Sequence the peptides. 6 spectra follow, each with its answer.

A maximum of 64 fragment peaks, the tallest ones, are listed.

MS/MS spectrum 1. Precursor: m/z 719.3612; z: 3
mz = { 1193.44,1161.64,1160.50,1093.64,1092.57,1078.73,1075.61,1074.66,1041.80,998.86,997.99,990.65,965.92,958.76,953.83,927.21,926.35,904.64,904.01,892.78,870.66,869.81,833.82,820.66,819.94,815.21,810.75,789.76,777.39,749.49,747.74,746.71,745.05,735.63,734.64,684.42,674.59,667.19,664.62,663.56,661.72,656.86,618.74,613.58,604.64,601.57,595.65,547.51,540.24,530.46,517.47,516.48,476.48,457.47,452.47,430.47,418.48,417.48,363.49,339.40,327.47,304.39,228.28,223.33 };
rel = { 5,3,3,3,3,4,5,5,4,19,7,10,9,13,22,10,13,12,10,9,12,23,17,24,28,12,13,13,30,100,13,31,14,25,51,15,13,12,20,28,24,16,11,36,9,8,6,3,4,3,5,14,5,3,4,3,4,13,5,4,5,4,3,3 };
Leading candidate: ARPYLTSEC(+57.02)ENVAFVLER with an M+2 precursor
Reliability: 0.99
Calculated monoisotopic mass: 2153.0575 Da
Identified fragments:
* 228.28 = b2
* 304.39 = y2
* 417.48 = y3
* 418.48 = y3 M+1
* 516.48 = y4
* 517.47 = y4 M+1
* 601.57 = b5
* 604.64 = b10 2+
* 661.72 = b11 2+
* 663.56 = y5
* 674.59 = a6 or y11-H2O 2+
* 734.64 = y6
* 735.63 = y6 M+1
* 746.71 = b13 2+
* 777.39 = y13 2+
* 819.94 = b14 2+
* 833.82 = y7
* 869.81 = b15 2+
* 926.35 = b16 2+
* 990.65 = b17 2+
* 1078.73 = b9

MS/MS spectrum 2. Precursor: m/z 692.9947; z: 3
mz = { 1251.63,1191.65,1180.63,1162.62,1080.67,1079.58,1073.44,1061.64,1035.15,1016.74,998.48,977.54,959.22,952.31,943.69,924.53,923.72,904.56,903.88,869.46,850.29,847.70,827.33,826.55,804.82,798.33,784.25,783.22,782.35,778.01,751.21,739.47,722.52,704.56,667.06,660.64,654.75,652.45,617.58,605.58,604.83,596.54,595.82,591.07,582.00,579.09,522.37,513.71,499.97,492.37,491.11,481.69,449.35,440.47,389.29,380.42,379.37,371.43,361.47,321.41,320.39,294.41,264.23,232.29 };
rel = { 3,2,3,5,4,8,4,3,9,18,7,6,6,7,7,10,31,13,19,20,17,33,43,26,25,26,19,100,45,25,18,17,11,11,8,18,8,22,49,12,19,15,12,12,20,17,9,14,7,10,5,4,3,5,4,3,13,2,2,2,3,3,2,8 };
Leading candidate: N(+0.98)GTDGIYFPLTASSC(+57.02)LFGR
Reliability: 0.95
Calculated monoisotopic mass: 2075.9622 Da
Identified fragments:
* 232.29 = y2
* 379.37 = y3
* 380.42 = y3 M+1
* 389.29 = b4
* 449.35 = y8 2+
* 492.37 = y4
* 499.97 = y9 2+
* 582.00 = b11-H2O 2+
* 591.07 = b11 2+
* 604.83 = y11 2+
* 617.58 = b12-H2O 2+
* 652.45 = y5
* 704.56 = b14-H2O 2+
* 722.52 = b7 or y6-NH3
* 739.47 = y6
* 751.21 = y13-H2O 2+
* 826.55 = y7
* 850.29 = b16 2+
* 869.46 = b8
* 923.72 = b17 2+
* 998.48 = y9
* 1061.64 = b10-H2O
* 1079.58 = b10
* 1080.67 = b10 M+1
* 1162.62 = b11-H2O
* 1180.63 = b11
* 1191.65 = y11-NH3
* 1251.63 = b12

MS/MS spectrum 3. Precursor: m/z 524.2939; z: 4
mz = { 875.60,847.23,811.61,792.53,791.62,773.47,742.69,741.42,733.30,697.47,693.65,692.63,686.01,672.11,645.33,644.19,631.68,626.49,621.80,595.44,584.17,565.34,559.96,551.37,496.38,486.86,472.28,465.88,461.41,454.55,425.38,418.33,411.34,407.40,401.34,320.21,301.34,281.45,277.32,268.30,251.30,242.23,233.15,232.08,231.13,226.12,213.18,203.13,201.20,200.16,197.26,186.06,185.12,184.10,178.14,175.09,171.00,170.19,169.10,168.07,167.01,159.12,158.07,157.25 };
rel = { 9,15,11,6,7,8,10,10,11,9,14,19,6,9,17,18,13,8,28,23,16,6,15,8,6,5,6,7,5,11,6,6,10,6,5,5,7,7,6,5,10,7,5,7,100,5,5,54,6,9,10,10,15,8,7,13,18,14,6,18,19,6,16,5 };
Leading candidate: TEIGAATFIALDKMAVWKK with an M+1 precursor
Reliability: 0.99
Calculated monoisotopic mass: 2092.1391 Da
Identified fragments:
* 203.13 = a2
* 231.13 = b2
* 401.34 = b4
* 461.41 = y3
* 472.28 = b5
* 559.96 = y9 2+
* 584.17 = y16 3+
* 595.44 = y10 2+
* 621.80 = y17 3+
* 644.19 = b7
* 811.61 = y14 2+
* 847.23 = y15 2+
* 875.60 = y16 2+

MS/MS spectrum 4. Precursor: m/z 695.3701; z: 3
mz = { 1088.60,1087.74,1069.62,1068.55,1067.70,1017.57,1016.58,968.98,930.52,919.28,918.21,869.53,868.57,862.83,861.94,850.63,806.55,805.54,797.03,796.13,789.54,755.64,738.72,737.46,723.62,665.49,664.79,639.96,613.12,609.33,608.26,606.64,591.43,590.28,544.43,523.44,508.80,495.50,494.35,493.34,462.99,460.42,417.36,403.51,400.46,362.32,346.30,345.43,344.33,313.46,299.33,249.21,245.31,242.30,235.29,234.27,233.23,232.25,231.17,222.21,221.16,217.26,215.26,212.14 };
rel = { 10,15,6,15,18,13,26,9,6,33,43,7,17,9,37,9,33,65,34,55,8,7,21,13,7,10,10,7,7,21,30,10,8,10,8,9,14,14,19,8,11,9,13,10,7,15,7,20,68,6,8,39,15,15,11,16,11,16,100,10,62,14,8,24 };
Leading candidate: FTLMDFLKAPNPVDFLSK with an M+1 precursor
Reliability: 0.99
Calculated monoisotopic mass: 2082.0860 Da
Identified fragments:
* 217.26 = y2-NH3
* 221.16 = a2
* 231.17 = b2-H2O
* 234.27 = y2
* 249.21 = b2
* 344.33 = b3-H2O
* 362.32 = b3
* 403.51 = y7 2+
* 460.42 = y8 2+
* 493.34 = b4
* 494.35 = y4
* 508.80 = y9 2+
* 544.43 = y10 2+
* 590.28 = b5-H2O
* 608.26 = b5
* 639.96 = b11 2+
* 737.46 = b6-H2O
* 738.72 = y13 2+
* 755.64 = b6
* 796.13 = y14 2+
* 805.54 = y7
* 806.55 = y7 M+1
* 861.94 = y15 2+
* 868.57 = b7
* 869.53 = b7 M+1
* 918.21 = y16 2+
* 968.98 = y17 2+ or b17 2+
* 1016.58 = y9
* 1017.57 = y9 M+1
* 1067.70 = b9
* 1068.55 = b9 M+1
* 1087.74 = y10
* 1088.60 = y10 M+1

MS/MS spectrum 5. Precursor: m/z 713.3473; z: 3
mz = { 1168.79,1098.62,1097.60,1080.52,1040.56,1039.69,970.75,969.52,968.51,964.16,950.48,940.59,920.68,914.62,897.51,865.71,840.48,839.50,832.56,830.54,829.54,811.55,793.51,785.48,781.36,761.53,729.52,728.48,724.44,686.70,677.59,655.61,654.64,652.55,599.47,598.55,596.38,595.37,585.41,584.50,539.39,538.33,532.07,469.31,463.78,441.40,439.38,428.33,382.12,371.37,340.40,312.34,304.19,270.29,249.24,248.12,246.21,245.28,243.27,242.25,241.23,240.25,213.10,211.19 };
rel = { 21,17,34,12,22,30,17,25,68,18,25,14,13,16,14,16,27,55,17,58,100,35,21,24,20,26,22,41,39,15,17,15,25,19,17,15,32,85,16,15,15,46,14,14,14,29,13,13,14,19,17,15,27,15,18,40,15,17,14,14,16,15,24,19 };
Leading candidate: SLRELETPLEEDEGPHER with an M+2 precursor
Reliability: 0.99
Calculated monoisotopic mass: 2135.0131 Da
Identified fragments:
* 304.19 = y2
* 441.40 = y3
* 463.78 = b8 2+
* 469.31 = b4-NH3
* 538.33 = y4
* 539.39 = y4 M+1
* 595.37 = y5
* 596.38 = y5 M+1
* 599.47 = b5
* 654.64 = y11 2+
* 724.44 = y6
* 728.48 = b6
* 729.52 = b6 M+1
* 811.55 = b7-H2O
* 829.54 = b7
* 830.54 = b7 M+1
* 839.50 = y7
* 840.48 = y7 M+1
* 950.48 = y8-H2O
* 968.51 = y8
* 969.52 = y8 M+1
* 1039.69 = b9
* 1040.56 = b9 M+1
* 1080.52 = y9-NH3
* 1097.60 = y9
* 1098.62 = y9 M+1
* 1168.79 = b10

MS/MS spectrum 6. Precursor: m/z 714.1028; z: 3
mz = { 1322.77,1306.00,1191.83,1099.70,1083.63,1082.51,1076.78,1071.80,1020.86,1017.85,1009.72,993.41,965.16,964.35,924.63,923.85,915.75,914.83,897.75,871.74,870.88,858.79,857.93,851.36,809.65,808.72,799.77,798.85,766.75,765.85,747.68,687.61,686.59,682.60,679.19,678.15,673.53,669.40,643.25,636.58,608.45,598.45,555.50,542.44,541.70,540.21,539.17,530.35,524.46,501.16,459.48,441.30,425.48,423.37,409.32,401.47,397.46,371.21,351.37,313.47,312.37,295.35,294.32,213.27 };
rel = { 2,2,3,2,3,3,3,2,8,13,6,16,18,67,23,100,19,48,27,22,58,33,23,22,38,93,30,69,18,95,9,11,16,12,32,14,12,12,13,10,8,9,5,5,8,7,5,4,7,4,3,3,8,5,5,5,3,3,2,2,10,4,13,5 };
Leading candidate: VLVLVPTRELAIQVAKDFK with an M+1 precursor
Reliability: 0.99
Calculated monoisotopic mass: 2138.2827 Da
Identified fragments:
* 213.27 = b2
* 294.32 = y2
* 312.37 = b3
* 409.32 = y3
* 425.48 = b4
* 524.46 = b5
* 608.45 = y5
* 643.25 = y17 3+
* 808.72 = y14 2+
* 857.93 = y15 2+
* 914.83 = y16 2+
* 923.85 = b17 2+
* 964.35 = y17 2+
* 1020.86 = y18 2+
* 1191.83 = b11

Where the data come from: organism=Gallus gallus. SILAC labelling (Arg10, Lys8), chromosome scaffold isolation; LC-MS/MS on LTQ Orbitrap Velos with CID and ion trap MS2. Protease for the digest: trypsin. These spectra were measured on LTQ Orbitrap Velos. The fragment scans are low resolution (about ±0.5 m/z).